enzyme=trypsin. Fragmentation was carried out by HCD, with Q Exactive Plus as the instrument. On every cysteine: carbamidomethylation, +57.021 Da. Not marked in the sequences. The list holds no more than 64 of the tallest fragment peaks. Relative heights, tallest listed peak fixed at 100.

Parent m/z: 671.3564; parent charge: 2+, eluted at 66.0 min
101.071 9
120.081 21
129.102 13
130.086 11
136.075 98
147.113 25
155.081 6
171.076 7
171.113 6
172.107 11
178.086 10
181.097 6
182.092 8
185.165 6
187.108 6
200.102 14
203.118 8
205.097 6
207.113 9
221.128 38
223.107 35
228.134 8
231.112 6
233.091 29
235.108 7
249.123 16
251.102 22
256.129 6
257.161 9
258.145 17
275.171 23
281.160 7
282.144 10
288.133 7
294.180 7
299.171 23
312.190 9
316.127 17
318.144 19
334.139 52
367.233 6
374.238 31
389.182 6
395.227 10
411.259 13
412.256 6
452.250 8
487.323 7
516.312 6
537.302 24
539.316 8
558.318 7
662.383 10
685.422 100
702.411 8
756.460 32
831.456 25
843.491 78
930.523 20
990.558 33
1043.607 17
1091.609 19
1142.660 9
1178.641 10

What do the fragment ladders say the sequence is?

The precursor sits at m/z 671.3564 with charge 2+, so the neutral mass is 1340.698 Da.

Starting from water plus a proton (19.018), the y series reads from the C-terminus:
y1 147.113: +128.095 = K
y2 275.171: +128.058 = Q
y3 374.238: +99.067 = V
y4 487.323: +113.085 = L/I
y6 685.422: +198.099 = tentatively P + T, order unknown
y7 756.460: +71.038 = A
y8 843.491: +87.031 = S
y9 990.558: +147.067 = F
y10 1091.609: +101.051 = T
y11 1178.641: +87.032 = S
MH+ - last y ion: 163.06 = Y

Reading, N- to C-terminus: YSTFSA(198.099 Da)LVQK (unresolved stretches are given as masses). Mass does not tell L from I, so L stands for either.

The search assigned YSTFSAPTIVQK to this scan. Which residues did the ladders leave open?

PT weighs 198.100, for the gap of 198.099.
The whole peptide comes to 1340.698 Da, against 1340.698 measured.

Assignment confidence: 99%
What each peak is:
147.113  y1
275.171  y2
374.238  y3
487.323  y4
685.422  y6
756.460  y7
843.491  y8
990.558  y9
1091.609  y10
1178.641  y11
251.102  b2
129.102  y1-H2O
130.086  y1-NH3
257.161  y2-H2O
258.145  y2-NH3
537.302  y10-H2O++
233.091  b2-H2O
334.139  b3-H2O
223.107  a2
207.113  internal FS-CO
221.128  internal TF-CO
228.134  internal VQ
231.112  internal TF-H2O
235.108  internal FS
249.123  internal TF
256.129  internal SAP
294.180  internal PTI-H2O
312.190  internal PTI
411.259  internal PTIV
539.316  internal PTIVQ
101.071  imm. Q
120.081  imm. F
136.075  imm. Y
Another precursor seems to contribute: QAVLVESVQQIK [z=2] - b2 200.102, b3 299.171, b4 412.256, y4 516.312, y6 702.411, y7 831.456, y8 930.523, y9 1043.607